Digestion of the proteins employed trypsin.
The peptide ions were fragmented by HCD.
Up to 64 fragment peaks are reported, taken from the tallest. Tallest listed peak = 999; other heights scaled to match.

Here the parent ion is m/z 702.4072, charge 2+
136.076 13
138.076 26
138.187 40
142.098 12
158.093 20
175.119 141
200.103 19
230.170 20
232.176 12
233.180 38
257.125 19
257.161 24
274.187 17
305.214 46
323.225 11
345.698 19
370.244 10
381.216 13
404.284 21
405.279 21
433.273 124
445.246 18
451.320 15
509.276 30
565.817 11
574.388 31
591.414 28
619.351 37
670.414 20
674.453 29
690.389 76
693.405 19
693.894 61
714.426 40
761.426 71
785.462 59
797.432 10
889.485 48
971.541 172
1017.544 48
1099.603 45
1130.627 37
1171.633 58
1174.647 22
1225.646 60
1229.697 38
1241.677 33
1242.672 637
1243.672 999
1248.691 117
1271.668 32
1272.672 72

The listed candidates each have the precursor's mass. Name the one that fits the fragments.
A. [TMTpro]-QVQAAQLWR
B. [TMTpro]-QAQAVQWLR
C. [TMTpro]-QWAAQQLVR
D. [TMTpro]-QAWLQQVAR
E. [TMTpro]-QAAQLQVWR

C
Tally of matched b and y ions: 4 for A, 4 for B, 13 for C, 6 for D and 4 for E.

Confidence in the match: high
Annotation: 175.119 [y1] | 274.187 [y2] | 714.426 [y6] | 785.462 [y7] | 971.541 [y8] | 433.273 [b1] | 619.351 [b2] | 690.389 [b3] | 761.426 [b4] | 889.485 [b5] | 1017.544 [b6] | 1130.627 [b7] | 1229.697 [b8] | 158.093 [y1-NH3] | 257.161 [y2-NH3] | 370.244 [y3-NH3] | 405.279 [a1] | 693.405 [prec-H2O++] | 693.894 [prec-NH3++] | 305.214 [intact tag]